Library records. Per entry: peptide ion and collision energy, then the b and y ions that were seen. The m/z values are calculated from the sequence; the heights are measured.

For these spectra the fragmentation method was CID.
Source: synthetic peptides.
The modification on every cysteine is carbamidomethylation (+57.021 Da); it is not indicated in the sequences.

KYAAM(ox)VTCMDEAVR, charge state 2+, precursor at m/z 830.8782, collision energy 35
274.187 5 y2
292.166 3 b2
345.224 13 y3
363.203 5 b3
391.199 3 b7 2+
434.240 13 b4
440.686 5 y7 2+
471.215 5 b8 2+
474.267 45 y4
536.735 26 b9 2+
540.744 5 y9 2+
581.275 11 b5
589.294 16 y5
594.248 5 b10 2+
614.262 5 y10 2+
649.781 13 y11 2+
658.770 5 b11 2+
680.344 29 b6
685.299 16 y12 2+
694.288 5 b12 2+
720.334 18 y6
743.822 34 b13 2+
766.831 100 y13 2+
781.391 37 b7
880.365 37 y7
941.422 3 b8
981.413 76 y8
1080.481 47 y9
1187.489 32 b10
1227.517 24 y10
1298.554 24 y11
1316.532 8 b11
1369.591 26 y12
1387.569 5 b12
1486.637 13 b13
1532.654 8 y13

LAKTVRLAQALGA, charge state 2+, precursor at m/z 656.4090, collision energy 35
260.160 2 y3
313.223 8 b3
331.198 3 y4
400.243 1 y8 2+
414.271 3 b4
427.285 3 b8 2+
449.777 1 y9 2+
459.256 7 y5
491.314 25 b9 2+
500.301 2 y10 2+
513.340 7 b5
526.832 56 b10 2+
530.293 3 y6
564.348 19 y11 2+
583.374 100 b11 2+
599.867 10 y12 2+
611.885 53 b12 2+
643.377 4 y7
669.441 9 b6
782.525 8 b7
799.478 8 y8
853.562 21 b8
898.547 8 y9
981.620 24 b9
999.595 14 y10
1052.657 10 b10
1127.690 3 y11
1165.742 2 b11

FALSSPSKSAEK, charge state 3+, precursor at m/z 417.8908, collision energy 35
219.113 13 b2
332.197 1 b3
373.706 1 y7 2+
460.738 9 y9 2+
517.280 100 y10 2+
552.798 12 y11 2+
553.280 11 b11 2+

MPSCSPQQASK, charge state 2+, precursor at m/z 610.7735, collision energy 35
229.101 5 b2
234.145 6 y2
305.182 7 y3
316.133 6 b3
329.680 1 y6 2+
433.241 7 y4
453.211 2 y8 2+
476.163 6 b4
496.727 9 y9 2+
545.253 100 y10 2+
561.299 2 y5
563.195 7 b5
658.352 34 y6
745.384 40 y7
788.307 5 b7
905.415 18 y8
916.365 4 b8
987.402 6 b9
992.447 33 y9
1074.434 5 b10
1089.499 17 y10